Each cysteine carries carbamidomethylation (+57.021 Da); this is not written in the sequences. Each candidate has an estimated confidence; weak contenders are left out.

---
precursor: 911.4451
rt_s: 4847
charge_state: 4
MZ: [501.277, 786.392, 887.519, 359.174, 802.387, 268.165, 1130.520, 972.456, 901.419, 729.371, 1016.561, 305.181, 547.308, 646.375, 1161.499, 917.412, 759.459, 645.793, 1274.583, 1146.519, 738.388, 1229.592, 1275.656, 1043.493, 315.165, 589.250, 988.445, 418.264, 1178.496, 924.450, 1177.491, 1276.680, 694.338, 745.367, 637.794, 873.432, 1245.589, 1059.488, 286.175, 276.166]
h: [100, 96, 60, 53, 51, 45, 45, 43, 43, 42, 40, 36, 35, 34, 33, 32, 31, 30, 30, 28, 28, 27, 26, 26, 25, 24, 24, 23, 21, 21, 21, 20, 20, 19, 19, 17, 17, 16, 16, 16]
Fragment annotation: -
Candidate sequences: no reliable match
Neutral mass: 3641.751 Da

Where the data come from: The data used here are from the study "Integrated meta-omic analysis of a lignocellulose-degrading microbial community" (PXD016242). Recorded for this sample: organism: SEM1b microbial consortium (Ruminiclostridium thermocellum, Coprothermobacter proteolyticus, Methanothermobacter thermautotrophicus and others); material: cells from culture; medium: spruce cellulose medium; time: 18 h. The protease here was trypsin. Measured on Q Exactive (HCD).